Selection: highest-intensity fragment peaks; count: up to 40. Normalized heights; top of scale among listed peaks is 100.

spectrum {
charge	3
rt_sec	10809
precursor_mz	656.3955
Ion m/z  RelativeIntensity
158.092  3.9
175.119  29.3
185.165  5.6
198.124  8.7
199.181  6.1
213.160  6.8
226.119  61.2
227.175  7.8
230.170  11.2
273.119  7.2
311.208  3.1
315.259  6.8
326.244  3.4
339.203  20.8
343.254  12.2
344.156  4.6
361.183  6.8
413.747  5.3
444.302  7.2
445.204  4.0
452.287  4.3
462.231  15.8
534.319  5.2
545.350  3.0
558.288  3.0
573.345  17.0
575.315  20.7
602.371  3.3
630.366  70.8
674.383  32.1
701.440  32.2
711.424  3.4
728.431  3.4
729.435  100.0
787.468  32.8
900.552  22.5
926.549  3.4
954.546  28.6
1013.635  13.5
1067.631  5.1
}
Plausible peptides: {"[+229.1629]-ITEGVPQLLIVLTADR": "very strong, 99%"}
Share of listed intensity explained: 97%
Cleavages seen: 13 of 15
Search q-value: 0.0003
From protein: Collagen alpha-3(VI) chain (COL6A3, P12111)
Residues: 1128-1143
Taxon: Homo sapiens
Order not fixed by the main ion series: P6-Q7, A14-D15
Identified fragments:
m/z 158.092: y1-NH3
m/z 175.119: y1
m/z 185.165: internal IV-CO
m/z 198.124: internal PQ-CO
m/z 199.181: internal LL-CO
m/z 213.160: internal IV
m/z 226.119: internal PQ
m/z 227.175: internal LL
m/z 230.170: tag ion
m/z 273.119: y2-NH3
m/z 315.259: a1
m/z 326.244: internal LIV
m/z 339.203: internal PQL
m/z 343.254: b1
m/z 344.156: y3-NH3
m/z 361.183: y3
m/z 444.302: b2
m/z 445.204: y4-NH3
m/z 452.287: internal PQLL
m/z 462.231: y4
m/z 545.350: a3
m/z 558.288: y5-NH3
m/z 573.345: b3
m/z 575.315: y5
m/z 602.371: a4
m/z 630.366: b4
m/z 674.383: y6
m/z 701.440: a5
m/z 711.424: b5-H2O
m/z 729.435: b5
m/z 787.468: y7
m/z 900.552: y8
m/z 926.549: a7
m/z 954.546: b7
m/z 1013.635: y9
m/z 1067.631: b8

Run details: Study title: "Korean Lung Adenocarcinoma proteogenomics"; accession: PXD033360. The sample under study is from Homo sapiens. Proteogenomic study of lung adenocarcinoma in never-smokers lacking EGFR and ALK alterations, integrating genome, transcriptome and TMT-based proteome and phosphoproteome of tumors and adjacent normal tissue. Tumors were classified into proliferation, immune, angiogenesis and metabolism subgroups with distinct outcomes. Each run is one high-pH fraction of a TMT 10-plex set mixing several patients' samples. Protease: trypsin. Fragmentation was carried out by HCD, with Q Exactive as the instrument.